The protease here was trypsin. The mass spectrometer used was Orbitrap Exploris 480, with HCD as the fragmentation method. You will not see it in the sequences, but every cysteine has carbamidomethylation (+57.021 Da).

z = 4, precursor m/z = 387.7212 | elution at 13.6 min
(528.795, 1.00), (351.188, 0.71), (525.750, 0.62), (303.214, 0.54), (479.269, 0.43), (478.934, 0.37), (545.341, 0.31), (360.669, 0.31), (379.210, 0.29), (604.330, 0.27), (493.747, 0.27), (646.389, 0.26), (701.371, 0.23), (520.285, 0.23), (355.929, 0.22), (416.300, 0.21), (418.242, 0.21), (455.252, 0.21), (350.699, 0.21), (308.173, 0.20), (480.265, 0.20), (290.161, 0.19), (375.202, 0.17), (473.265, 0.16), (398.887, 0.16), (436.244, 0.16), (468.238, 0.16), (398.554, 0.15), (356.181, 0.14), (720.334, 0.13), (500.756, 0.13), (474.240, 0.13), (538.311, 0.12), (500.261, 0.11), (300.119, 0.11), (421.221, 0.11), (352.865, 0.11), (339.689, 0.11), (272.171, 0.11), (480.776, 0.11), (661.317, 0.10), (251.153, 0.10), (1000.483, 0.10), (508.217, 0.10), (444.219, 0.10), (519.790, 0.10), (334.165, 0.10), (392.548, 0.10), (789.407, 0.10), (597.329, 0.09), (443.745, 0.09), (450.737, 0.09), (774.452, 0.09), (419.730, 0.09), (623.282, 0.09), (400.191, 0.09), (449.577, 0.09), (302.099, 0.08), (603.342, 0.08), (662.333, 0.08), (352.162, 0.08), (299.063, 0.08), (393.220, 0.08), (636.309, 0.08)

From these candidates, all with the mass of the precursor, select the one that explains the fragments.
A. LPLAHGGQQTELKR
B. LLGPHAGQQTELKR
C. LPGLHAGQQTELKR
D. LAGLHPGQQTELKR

(D)
Series b and y, matched ions: 7 for A, 7 for B, 7 for C and 13 for D.

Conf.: 0.99
Fragment ions: 303.214: y(2), 308.173: GLH internal, 352.865: y(9)³⁺, 379.210: b(8)-NH3²⁺, 398.554: y(10)³⁺, 398.887: y(10)³⁺ 13C, 416.300: y(3), 436.244: y(11)³⁺, 455.252: y(12)³⁺, 478.934: y(13)³⁺, 479.269: y(13)³⁺ 13C, 480.265: y(8)²⁺, 493.747: b(10)-NH3²⁺, 519.790: y(9)-H2O²⁺, 520.285: y(9)-NH3²⁺, 528.795: y(9)²⁺, 545.341: y(4), 597.329: y(10)²⁺, 646.389: y(5), 774.452: y(6)